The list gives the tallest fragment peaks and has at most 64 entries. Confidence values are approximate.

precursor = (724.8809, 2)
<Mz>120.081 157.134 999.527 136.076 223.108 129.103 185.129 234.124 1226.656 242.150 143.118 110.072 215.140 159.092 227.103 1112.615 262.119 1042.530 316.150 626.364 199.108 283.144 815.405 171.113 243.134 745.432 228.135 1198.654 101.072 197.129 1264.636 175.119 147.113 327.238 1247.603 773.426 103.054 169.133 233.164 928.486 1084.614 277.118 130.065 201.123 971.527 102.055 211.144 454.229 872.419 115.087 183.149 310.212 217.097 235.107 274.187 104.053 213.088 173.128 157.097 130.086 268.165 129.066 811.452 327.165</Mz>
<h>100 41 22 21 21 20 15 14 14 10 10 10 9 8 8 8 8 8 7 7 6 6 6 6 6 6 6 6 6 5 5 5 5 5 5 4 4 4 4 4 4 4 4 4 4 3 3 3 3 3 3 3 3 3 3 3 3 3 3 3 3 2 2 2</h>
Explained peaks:
- 120.08: imm F
- 157.13: a2
- 999.53: b9
- 223.11: y2
- 185.13: b2
- 234.12: internal NF-28
- 1226.66: b11
- 242.15: b3
- 143.12: internal LG-28
- 215.14: internal EL-28
- 227.10: internal PE
- 1112.62: b10
- 262.12: internal NF
- 626.36: b6
- 199.11: internal PE-28
- 171.11: internal LG
- 243.13: internal EL
- 745.43: a7
- 228.14: internal LN
- 1198.65: a11
- 1264.64: y11
- 1247.60: y11-17
- 773.43: b7
- 1084.61: a10
- 971.53: a9
- 102.06: imm E
- 454.23: internal PELN
Top candidate: ALGIDRFPELNFG, 99%
Chemical formula: C67H101N17O19
Calculated mass: 1447.7460 Da
Error: +0.9 ppm
Intensity explained: 65%
Backbone bonds with an ion: 7 of 12
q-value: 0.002
Neutral mass: 1447.747 Da
Cleavage: one end was not made by the enzyme
Stretches of unproven order: A1-L2, I4-R6, P8-E9, F12-G13

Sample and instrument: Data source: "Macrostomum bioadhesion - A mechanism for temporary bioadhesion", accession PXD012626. The biological source of the sample is Macrostomum lignano. Sample details: strain: DV1. Enzyme used for proteolysis: trypsin. The fragmentation method was HCD, and the measurements were made on Q Exactive.